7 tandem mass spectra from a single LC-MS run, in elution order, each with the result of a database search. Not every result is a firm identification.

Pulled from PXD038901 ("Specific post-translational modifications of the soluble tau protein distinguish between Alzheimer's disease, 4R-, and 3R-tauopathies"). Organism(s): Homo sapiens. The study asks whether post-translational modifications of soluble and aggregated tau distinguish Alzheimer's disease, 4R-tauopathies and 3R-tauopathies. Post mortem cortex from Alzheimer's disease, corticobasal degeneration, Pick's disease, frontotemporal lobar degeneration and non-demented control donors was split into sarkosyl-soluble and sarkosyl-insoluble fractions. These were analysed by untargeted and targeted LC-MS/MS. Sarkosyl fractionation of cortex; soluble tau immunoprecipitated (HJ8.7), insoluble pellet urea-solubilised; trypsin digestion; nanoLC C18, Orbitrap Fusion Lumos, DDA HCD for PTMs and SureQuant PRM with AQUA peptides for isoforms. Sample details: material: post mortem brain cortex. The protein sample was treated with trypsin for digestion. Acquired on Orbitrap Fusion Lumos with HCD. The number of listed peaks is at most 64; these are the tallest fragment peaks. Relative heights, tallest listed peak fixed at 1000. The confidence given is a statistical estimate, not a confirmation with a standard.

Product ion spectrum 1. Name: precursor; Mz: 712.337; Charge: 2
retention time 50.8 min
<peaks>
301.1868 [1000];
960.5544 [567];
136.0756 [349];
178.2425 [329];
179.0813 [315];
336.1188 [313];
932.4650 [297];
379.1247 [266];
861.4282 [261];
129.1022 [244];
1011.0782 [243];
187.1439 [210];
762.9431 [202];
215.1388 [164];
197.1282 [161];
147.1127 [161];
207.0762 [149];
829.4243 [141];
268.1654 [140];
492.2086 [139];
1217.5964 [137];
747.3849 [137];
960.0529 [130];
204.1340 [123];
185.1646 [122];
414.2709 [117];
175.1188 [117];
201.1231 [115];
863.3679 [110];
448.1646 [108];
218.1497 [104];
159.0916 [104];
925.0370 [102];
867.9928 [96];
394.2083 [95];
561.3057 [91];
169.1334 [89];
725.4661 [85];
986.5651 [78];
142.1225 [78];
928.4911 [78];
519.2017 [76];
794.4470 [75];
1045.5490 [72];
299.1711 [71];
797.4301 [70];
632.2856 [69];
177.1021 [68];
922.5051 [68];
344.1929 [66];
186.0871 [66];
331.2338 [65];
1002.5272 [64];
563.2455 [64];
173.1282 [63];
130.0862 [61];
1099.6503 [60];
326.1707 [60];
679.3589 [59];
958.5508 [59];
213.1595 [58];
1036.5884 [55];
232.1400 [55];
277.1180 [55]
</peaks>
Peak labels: 147.1127 y1 +K | 204.1340 y2 +G | 301.1868 y3 +P | 414.2709 y4 +I | 561.3057 y5 +M[Oxidation] | 747.3849 y6 +W | 861.4282 y7 +N | 932.4650 y8 +A | 1045.5490 y9 +L | 1217.5964 y11 +GD | 207.0762 b1 +[Carbamyl]-Y | 379.1247 b3 +GD | 492.2086 b4 +L | 563.2455 b5 +A | 863.3679 b7 +NW | 129.1022 y1-H2O | 130.0862 y1-NH3 | 797.4301 y7-CH4SO | 179.0813 a1 | 186.0871 int. AN | 268.1654 int. IPG | 299.1711 int. LAN | 448.1646 int. NWM[Oxidation] | 519.2017 int. ANWM[Oxidation] | 136.0756 imm Y | 159.0916 imm W
First choice: [Carbamyl]-YGDLANWM[Oxidation]IPGK [90%]
Measured neutral mass: 1422.659 Da

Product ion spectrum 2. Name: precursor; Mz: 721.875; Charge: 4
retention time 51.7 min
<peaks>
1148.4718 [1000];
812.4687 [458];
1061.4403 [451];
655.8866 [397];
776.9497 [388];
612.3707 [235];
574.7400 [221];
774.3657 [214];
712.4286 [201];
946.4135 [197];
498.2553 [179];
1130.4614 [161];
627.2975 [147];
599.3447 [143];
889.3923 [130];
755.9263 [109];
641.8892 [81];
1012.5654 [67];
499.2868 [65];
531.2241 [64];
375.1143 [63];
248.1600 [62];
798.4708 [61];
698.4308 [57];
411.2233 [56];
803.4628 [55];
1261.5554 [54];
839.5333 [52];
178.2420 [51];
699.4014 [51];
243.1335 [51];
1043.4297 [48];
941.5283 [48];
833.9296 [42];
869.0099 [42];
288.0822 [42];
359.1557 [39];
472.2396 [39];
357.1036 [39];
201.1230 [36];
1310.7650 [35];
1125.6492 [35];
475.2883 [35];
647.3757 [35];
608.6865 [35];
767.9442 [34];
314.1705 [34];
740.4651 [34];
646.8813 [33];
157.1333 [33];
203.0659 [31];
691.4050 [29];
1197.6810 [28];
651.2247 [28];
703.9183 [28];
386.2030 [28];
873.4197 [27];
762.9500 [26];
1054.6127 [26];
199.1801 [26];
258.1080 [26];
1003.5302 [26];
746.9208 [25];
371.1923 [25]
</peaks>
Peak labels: 248.1600 y2 +TK | 411.2233 y3 +Y | 498.2553 y4 +S | 627.2975 y5 +E | 774.3657 y6 +F | 889.3923 y7 +D | 946.4135 y8 +G | 1061.4403 y9 +N[Deamidated] | 531.2241 y9++ | 1148.4718 y10 +S | 574.7400 y10++ | 1261.5554 y11 +I | 386.2030 b3 +KQE | 499.2868 b4 +I | 612.3707 b5 +I | 740.4651 b6 +K | 839.5333 b7 +V | 1197.6810 b10 +TEQ | 599.3447 b10++ | 1310.7650 b11 +L | 655.8866 b11++ | 712.4286 b12++ +I | 475.2883 b12+++ | 776.9497 b13++ +E | 812.4687 b14++ +A | 869.0099 b15++ +I | 608.6865 b16+++ +S | 1043.4297 y9-H2O | 1130.4614 y10-H2O | 646.8813 b11-H2O++ | 647.3757 b11-NH3++ | 703.9183 b12-NH3++ | 767.9442 b13-H2O++ | 803.4628 b14-H2O++ | 201.1230 int. VT | 203.0659 int. SN[Deamidated] | 243.1335 int. EI | 258.1080 int. QE | 288.0822 int. N[Deamidated]GD | 314.1705 int. IEA | 359.1557 int. TEQ | 371.1923 int. QEI | 375.1143 int. SN[Deamidated]GD | 472.2396 int. TEQL
First choice: KQEIIKVTEQLIEAISN[Deamidated]GDFESYTK [99%]
Measured neutral mass: 2883.471 Da

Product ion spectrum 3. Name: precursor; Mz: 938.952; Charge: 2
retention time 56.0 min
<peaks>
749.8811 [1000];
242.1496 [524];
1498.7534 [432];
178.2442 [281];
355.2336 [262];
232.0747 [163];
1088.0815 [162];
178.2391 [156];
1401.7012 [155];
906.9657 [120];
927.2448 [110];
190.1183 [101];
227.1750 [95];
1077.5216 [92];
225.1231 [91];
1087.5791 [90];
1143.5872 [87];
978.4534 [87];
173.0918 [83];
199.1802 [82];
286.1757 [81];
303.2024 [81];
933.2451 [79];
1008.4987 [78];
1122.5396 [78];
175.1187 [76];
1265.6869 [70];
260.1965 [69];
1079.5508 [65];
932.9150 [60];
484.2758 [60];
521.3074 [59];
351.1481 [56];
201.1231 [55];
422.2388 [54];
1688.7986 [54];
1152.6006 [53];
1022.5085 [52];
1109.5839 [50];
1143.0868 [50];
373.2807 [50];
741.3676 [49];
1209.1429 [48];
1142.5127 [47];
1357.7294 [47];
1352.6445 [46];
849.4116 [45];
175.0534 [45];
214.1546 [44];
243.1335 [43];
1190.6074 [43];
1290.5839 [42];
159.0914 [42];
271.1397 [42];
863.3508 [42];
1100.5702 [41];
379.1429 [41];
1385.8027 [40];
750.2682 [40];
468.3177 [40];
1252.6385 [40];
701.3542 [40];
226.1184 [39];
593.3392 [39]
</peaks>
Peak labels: 849.4116 y8 | 978.4534 y9 +E | 1077.5216 y10 +V | 1190.6074 y11 +I | 1401.7012 y13 +PN | 701.3542 y13++ | 1498.7534 y14 +P | 749.8811 y14++ | 175.0534 b1 +[Carbamyl]-M | 232.0747 b2 +G | 379.1429 b3 +F | 741.3676 y14-NH3++ | 351.1481 a3 | 422.2388 int. PPNI | 521.3074 int. PPNIV
First choice: [Carbamyl]-MGFPPNIVESAAENMVK [90%]
Measured neutral mass: 1875.889 Da

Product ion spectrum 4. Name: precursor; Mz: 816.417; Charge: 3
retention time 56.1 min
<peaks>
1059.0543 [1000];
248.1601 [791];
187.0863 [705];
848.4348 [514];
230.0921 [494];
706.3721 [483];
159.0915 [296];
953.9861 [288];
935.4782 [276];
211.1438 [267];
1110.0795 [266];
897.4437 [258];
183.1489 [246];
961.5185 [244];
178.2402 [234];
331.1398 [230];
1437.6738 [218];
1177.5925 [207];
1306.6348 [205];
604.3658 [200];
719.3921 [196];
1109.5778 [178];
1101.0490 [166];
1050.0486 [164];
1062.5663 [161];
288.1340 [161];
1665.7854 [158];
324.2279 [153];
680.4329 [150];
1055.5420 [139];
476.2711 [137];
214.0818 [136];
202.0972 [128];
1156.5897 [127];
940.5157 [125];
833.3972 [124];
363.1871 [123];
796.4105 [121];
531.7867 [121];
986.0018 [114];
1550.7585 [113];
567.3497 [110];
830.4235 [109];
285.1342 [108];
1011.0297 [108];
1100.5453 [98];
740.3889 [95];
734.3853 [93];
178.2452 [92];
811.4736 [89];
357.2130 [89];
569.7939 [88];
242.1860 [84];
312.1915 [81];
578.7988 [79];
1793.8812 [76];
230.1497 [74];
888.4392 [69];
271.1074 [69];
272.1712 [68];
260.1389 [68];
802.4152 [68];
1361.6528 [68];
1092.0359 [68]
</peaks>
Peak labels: 248.1601 y2 +TK | 363.1871 y3 +D | 476.2711 y4 +L | 604.3658 y5 +K | 719.3921 y6 +D | 848.4348 y7 +E | 961.5185 y8 +I | 1062.5663 y9 +T | 531.7867 y9++ | 1177.5925 y10 +D | 1306.6348 y11 +E | 1437.6738 y12 +M | 1550.7585 y13 +I | 1665.7854 y14 +D | 833.3972 y14++ | 1793.8812 y15 +K | 897.4437 y15++ | 953.9861 y16++ +I | 1059.0543 y18++ +PI | 706.3721 y18+++ | 1109.5778 y19++ +T | 230.0921 b1 +[Carbamyl]-W | 331.1398 b2 +T | 1100.5453 b18++ | 230.1497 y2-H2O | 830.4235 y7-H2O | 888.4392 y15-H2O++ | 1050.0486 y18-H2O++ | 1092.0359 b18-NH3++ | 202.0972 a1 | 183.1489 int. PI-CO | 211.1438 int. PI | 242.1860 int. IK | 312.1915 int. TPI | 324.2279 int. PII | 357.2130 int. IKD | 567.3497 int. PIIKD | 680.4329 int. PIIKDI | 159.0915 imm W | 1101.0490 b18++ isotope | 1110.0795 y19++ isotope
First choice: [Carbamyl]-WTPIIKDIMEDTIEDKLDTK [85%] / other [15%]
Measured neutral mass: 2446.229 Da

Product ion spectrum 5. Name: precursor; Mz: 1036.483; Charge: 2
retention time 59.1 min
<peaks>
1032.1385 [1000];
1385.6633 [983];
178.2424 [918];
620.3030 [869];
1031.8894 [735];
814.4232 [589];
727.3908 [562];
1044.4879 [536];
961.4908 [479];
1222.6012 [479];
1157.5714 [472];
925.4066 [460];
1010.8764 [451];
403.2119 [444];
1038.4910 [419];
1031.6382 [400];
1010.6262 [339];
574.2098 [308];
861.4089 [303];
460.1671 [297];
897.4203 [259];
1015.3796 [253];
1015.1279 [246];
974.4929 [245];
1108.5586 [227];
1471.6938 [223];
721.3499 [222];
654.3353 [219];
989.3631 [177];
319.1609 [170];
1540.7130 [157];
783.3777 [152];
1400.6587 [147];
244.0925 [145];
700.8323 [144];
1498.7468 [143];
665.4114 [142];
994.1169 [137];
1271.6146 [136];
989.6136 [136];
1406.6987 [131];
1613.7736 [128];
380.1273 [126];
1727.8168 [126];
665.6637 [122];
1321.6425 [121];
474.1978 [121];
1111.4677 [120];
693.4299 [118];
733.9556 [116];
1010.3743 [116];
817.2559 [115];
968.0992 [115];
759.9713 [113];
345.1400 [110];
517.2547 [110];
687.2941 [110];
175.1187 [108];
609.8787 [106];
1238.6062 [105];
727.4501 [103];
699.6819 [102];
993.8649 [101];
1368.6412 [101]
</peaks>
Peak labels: 175.1187 y1 +R | 403.2119 y3 +PM | 517.2547 y4 +N | 727.3908 y6 +PL | 814.4232 y7 +S | 961.4908 y8 +F | 1108.5586 y9 +F | 1222.6012 y10 +N | 1385.6633 y11 +Y | 1498.7468 y12 +I | 1613.7736 y13 +D | 1727.8168 y14 +N | 345.1400 b3 +[Carbamyl]-ATE | 574.2098 b5 +ND | 687.2941 b6 +I | 1111.4677 b9 +YNF | 1368.6412 y11-NH3 | 460.1671 int. TEND
First choice: [Carbamyl]-ATENDIYNFFSPLNPMR [75%] / other [25%]
Measured neutral mass: 2070.951 Da

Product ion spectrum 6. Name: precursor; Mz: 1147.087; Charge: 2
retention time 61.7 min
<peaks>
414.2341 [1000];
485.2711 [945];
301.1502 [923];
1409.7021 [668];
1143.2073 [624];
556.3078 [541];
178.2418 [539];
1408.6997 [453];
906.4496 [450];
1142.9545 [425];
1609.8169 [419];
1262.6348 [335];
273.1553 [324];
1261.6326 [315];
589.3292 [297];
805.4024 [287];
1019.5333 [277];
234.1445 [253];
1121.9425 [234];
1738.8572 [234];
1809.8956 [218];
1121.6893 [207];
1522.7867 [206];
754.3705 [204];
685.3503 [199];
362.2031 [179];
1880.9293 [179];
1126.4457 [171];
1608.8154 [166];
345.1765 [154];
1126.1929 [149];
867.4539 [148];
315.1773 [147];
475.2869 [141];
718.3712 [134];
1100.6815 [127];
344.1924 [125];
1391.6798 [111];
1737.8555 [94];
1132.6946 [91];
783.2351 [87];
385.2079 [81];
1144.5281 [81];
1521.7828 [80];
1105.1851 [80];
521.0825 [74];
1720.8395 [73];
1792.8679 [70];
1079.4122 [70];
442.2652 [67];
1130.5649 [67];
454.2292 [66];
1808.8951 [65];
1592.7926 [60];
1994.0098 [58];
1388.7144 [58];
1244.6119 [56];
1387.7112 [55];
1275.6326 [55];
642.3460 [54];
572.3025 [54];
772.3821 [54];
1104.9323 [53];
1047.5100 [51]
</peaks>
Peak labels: 234.1445 y2 +SK | 362.2031 y3 +Q | 475.2869 y4 +L | 589.3292 y5 +N | 718.3712 y6 +E | 805.4024 y7 +S | 906.4496 y8 +T | 1019.5333 y9 +L | 1261.6326 y11 +NQ | 1408.6997 y12 +F | 1521.7828 y13 +I | 1608.8154 y14 +S | 1737.8555 y15 +E | 1808.8951 y16 +A | 301.1502 b3 +[Carbamyl]-SGI | 414.2341 b4 +L | 485.2711 b5 +A | 556.3078 b6 +A | 685.3503 b7 +E | 772.3821 b8 +S | 1387.7112 b13 | 344.1924 y3-H2O | 345.1765 y3-NH3 | 572.3025 y5-NH3 | 1130.5649 y10-NH3 | 1244.6119 y11-NH3 | 1391.6798 y12-NH3 | 1720.8395 y15-NH3 | 754.3705 b8-H2O | 867.4539 b9-H2O | 273.1553 a3 | 385.2079 int. LAAE | 1262.6348 y11 isotope | 1388.7144 b13 isotope | 1409.7021 y12 isotope
First choice: [Carbamyl]-SGILAAESIFNQLTSENLQSK [90%]
Measured neutral mass: 2292.159 Da

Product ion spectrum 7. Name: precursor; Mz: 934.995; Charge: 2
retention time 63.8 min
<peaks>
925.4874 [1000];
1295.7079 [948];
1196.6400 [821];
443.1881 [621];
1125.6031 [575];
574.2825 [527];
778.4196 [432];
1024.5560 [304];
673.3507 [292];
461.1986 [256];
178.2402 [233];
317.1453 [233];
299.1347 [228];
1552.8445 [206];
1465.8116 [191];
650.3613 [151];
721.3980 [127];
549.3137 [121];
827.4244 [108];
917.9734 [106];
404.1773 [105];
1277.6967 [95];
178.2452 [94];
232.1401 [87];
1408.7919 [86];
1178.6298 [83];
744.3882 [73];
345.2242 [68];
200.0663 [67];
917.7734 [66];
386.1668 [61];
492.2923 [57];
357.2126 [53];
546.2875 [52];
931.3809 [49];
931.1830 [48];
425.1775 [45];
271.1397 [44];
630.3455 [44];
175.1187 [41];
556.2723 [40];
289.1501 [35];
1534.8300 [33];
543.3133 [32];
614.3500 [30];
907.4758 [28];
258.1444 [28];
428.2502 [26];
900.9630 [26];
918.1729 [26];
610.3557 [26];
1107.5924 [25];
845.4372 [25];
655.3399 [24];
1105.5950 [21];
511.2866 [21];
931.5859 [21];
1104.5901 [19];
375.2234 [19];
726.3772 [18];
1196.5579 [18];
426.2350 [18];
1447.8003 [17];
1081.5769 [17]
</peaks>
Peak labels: 175.1187 y1 +R | 232.1401 y2 +G | 345.2242 y3 +L | 492.2923 y4 +F | 549.3137 y5 +G | 650.3613 y6 +T | 721.3980 y7 +A | 778.4196 y8 +G | 925.4874 y9 +F | 1024.5560 y10 +V | 1125.6031 y11 +T | 1196.6400 y12 +A | 1295.7079 y13 +V | 1408.7919 y14 +I | 1465.8116 y15 +G | 1552.8445 y16 +S | 317.1453 b3 +[Carbamyl]-SSV | 404.1773 b4 +S | 461.1986 b5 +G | 574.2825 b6 +I | 673.3507 b7 +V | 744.3882 b8 +A | 845.4372 b9 +T | 907.4758 y9-H2O | 1107.5924 y11-H2O | 1178.6298 y12-H2O | 1277.6967 y13-H2O | 1447.8003 y15-H2O | 1534.8300 y16-H2O | 200.0663 b2-H2O | 299.1347 b3-H2O | 386.1668 b4-H2O | 443.1881 b5-H2O | 556.2723 b6-H2O | 655.3399 b7-H2O | 726.3772 b8-H2O | 827.4244 b9-H2O | 289.1501 a3 | 546.2875 a6 | 258.1444 int. SGI | 357.2126 int. VSGI
First choice: [Carbamyl]-SSVSGIVATVFGATGFLGR [85%] / other [15%]
Measured neutral mass: 1867.975 Da